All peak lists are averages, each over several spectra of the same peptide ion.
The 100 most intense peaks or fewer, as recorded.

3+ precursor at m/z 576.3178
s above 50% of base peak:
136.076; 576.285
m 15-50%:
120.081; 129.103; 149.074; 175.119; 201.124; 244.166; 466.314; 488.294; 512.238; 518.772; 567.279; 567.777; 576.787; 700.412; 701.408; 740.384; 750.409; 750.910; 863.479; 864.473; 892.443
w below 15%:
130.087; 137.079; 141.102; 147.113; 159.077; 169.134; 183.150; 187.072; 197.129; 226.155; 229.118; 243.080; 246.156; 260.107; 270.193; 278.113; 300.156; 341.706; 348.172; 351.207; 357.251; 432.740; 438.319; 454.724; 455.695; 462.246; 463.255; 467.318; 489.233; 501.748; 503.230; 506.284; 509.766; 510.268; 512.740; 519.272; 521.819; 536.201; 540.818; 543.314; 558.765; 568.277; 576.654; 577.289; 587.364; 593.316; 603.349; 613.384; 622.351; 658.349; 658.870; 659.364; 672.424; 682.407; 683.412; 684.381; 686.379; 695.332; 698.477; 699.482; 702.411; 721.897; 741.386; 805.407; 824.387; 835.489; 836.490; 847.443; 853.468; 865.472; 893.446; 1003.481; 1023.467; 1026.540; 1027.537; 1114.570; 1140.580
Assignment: RIPVFSYYNVNKAR - very high, 99%
Modifications: none
Formula: C80H123N23O20
Share of listed intensity explained: 35%
Source protein: Colicin I receptor (cirA, P17315)
Position in protein: 514-527
Protein's organism: Escherichia coli
Order not shown by the fragments: R1-I2, P3-V4, N11-K12
Fragment matches: {"175.119": "y1", "246.156": "y2", "488.294": "y4", "587.364": "y5", "701.408": "y6", "351.207": "y6^2", "864.473": "y7", "432.740": "y7^2", "1027.537": "y8", "1114.570": "y9", "270.193": "b2", "466.314": "b4", "613.384": "b5", "700.412": "b6", "863.479": "b7", "1026.540": "b8", "1140.580": "b9", "684.381": "y6-NH3", "847.443": "y7-NH3", "682.407": "b6-H2O", "341.706": "b6-H2O^2", "438.319": "a4", "672.424": "a6", "835.489": "a7", "120.081": "immonium F", "136.076": "immonium Y", "137.079": "immonium Y isotope", "467.318": "b4 isotope", "683.412": "b6-H2O isotope", "702.411": "y6 isotope", "836.490": "a7 isotope", "865.472": "y7 isotope"}

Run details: The sample material stems from Escherichia coli. Precursors were fragmented using HCD.